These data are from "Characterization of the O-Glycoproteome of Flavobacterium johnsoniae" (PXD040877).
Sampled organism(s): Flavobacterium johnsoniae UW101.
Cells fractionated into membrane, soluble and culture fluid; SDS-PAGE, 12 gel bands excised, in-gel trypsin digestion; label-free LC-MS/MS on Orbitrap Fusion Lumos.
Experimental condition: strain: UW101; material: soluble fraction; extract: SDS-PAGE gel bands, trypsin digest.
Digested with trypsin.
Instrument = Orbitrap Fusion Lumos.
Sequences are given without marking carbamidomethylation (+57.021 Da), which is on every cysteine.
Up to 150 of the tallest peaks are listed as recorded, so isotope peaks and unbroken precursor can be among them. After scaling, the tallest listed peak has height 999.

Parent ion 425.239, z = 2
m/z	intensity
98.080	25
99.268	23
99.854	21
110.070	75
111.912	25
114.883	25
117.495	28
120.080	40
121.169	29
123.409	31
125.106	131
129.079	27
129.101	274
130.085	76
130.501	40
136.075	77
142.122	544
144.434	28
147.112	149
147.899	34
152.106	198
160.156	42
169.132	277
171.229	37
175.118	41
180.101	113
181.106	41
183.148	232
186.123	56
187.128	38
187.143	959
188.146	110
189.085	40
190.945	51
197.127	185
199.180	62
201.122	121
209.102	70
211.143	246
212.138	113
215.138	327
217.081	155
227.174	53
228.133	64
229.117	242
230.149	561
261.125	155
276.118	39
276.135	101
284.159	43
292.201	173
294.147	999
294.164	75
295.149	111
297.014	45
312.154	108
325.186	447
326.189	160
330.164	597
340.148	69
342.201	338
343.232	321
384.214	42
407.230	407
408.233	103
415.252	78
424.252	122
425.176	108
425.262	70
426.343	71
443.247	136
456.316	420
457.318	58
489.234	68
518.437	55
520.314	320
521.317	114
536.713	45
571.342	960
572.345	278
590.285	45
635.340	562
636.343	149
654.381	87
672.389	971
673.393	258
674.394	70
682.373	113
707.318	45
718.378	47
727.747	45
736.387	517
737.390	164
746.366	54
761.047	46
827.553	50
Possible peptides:
1. LTDLLM[Oxidation]K	99%
PTMs: oxidation on M6
Calculated mass: 848.4677 Da
Intensity explained: 66%
Backbone bonds with an ion: 6 of 6
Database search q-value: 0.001
Protein's organism: Flavobacterium johnsoniae
Observed mass: 848.463 Da
Residues whose order the peaks leave open: none
Fragment matches: 294.147 (y2) | 672.389 (y6-CH4SO) | 571.342 (y5-CH4SO) | 187.143 (a2) | 330.164 (b3) | 635.340 (y5) | 230.149 (y2-CH4SO) | 736.387 (y6) | 456.316 (y4-CH4SO) | 407.230 (y3) | 342.201 (int(DLL)) | 215.138 (b2) | 343.232 (y3-CH4SO) | 520.314 (y4) | 572.345 (y5-CH4SO iso1) | 129.101 (y1-H2O) | 673.393 (y6-CH4SO iso1) | 197.127 (b2-H2O) | 737.390 (y6 iso1) | 147.112 (y1) | 636.343 (y5 iso1) | 443.247 (b4) | 521.317 (y4 iso1) | 295.149 (y2 iso1) | 188.146 (a2 iso1) | 312.154 (b3-H2O) | 408.233 (y3 iso1) | 276.135 (y2-H2O) | 415.252 (a4) | 130.085 (y1-NH3) | 674.394 (y6-CH4SO iso2) | 489.234 (int(DLLM[Oxidation])) | 457.318 (y4-CH4SO iso1) | 718.378 (y6-H2O)